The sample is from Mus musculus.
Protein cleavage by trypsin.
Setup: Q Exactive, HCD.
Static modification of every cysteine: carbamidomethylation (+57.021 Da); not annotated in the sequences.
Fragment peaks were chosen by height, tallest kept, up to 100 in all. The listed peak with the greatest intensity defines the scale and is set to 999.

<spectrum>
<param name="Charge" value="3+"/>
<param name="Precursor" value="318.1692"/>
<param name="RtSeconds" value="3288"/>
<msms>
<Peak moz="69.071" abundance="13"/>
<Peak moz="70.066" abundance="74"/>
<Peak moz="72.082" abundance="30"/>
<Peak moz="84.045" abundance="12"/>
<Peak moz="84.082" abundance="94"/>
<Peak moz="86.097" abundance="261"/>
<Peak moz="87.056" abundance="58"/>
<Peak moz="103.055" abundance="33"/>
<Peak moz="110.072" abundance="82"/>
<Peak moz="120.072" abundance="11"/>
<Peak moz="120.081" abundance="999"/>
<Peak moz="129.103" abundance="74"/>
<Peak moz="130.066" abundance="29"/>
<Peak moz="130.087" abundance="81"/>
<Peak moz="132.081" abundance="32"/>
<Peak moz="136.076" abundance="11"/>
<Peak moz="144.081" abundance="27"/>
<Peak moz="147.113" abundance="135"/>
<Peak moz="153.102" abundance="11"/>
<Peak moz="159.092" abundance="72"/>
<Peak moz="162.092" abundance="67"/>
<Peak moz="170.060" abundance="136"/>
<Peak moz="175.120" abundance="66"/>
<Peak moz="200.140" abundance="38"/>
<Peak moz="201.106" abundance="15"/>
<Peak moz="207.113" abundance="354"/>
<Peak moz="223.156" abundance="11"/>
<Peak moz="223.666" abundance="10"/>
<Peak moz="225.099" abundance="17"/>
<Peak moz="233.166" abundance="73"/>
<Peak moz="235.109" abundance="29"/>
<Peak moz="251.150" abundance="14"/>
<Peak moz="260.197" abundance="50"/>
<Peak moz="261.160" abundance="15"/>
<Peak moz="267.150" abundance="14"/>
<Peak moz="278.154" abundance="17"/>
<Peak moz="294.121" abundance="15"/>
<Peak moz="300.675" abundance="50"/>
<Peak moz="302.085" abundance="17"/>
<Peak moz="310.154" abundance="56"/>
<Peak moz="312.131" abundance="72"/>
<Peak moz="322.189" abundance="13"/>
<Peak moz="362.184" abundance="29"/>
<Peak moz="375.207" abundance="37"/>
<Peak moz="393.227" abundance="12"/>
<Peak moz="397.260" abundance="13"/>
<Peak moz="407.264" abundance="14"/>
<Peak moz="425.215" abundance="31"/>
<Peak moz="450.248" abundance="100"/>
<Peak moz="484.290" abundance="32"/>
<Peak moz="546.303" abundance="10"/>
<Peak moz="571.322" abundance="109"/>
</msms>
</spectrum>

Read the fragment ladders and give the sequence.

Precursor m/z = 318.1692, charge = 3+, neutral mass = 951.486 Da.

y-ion series, C-terminus onward, starting at 19.018 (water plus a proton):
y1 147.113: +128.095 = K
y2 260.197: +113.084 = L/I
y3 397.260: +137.063 = H
y4 484.290: +87.030 = S
y5 571.322: +87.032 = S
Step from the last y ion to MH+: 381.17 = unidentified residues

From these steps alone: <gap 381.17>SSHLK. L is written for L/I.

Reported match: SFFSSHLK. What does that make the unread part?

381.17 = SFF (calculated 381.169)
Whole peptide: calculated 951.481 Da, measured 951.486.

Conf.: 99%
Fragment annotation: {"84.082": "imm K-NH3", "86.097": "imm L/I", "110.072": "imm H", "120.081": "imm F", "129.103": "y1-H2O", "130.087": "y1-NH3", "147.113": "y1", "207.113": "a2", "223.156": "internal-HL-CO", "225.099": "internal-SH", "235.109": "b2", "251.150": "internal-HL", "260.197": "y2", "294.121": "internal-SSH-H2O", "312.131": "internal-SSH", "397.260": "y3", "425.215": "internal-SSHL", "484.290": "y4", "571.322": "y5"}